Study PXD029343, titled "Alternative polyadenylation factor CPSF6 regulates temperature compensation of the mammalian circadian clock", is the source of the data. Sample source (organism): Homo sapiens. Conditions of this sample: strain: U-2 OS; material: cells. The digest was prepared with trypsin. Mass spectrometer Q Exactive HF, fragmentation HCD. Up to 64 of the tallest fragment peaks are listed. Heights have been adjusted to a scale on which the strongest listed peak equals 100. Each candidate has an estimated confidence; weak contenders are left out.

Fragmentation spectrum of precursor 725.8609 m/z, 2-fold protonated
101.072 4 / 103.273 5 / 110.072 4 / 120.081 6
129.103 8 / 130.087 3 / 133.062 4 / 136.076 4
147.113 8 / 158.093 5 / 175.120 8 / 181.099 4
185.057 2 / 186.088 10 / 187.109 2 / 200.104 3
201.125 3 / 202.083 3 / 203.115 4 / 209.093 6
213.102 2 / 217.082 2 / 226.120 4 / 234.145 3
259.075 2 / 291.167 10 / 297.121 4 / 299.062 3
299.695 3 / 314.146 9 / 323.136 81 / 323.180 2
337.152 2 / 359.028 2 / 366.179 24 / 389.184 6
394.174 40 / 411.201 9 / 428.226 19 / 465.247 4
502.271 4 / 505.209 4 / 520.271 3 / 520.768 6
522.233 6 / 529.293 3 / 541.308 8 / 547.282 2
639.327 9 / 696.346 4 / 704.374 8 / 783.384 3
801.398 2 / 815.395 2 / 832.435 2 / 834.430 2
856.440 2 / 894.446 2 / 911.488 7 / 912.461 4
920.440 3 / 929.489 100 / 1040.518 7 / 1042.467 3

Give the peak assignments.
929.489 -> y8, 323.136 -> b3, 394.174 -> b4, 366.179 -> a4, 428.226 -> y4, 291.167 -> y3, 186.088 -> NA internal, 411.201 -> y4-NH3, 314.146 -> NAQ internal, 639.327 -> PQYLH internal, 129.103 -> y1-H2O, 704.374 -> y6, 541.308 -> y5, 147.113 -> y1, 1040.518 -> y9-NH3, 209.093 -> b2, 389.184 -> PQY internal, 520.768 -> y9-NH3++, 522.233 -> b5, 158.093 -> NA-CO internal, 465.247 -> y8++, 110.072 -> H immonium, 502.271 -> PQYL internal, 226.120 -> QP internal, 181.099 -> a2, 505.209 -> b5-NH3, 101.072 -> Q immonium, 912.461 -> y8-NH3, 696.346 -> PQYLHG internal, 136.076 -> Y immonium, 234.145 -> y2, 520.271 -> y9-H2O++, 200.104 -> AQ internal, 130.087 -> y1-NH3, 832.435 -> y7

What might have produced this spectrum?
[Gln->pyro-Glu]-QPNAQPQYLHGSK, near certain, 99%

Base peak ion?
You are looking at y8 at m/z 929.489, which corresponds to the last 8 residues (PQYLHGSK), charge 1+.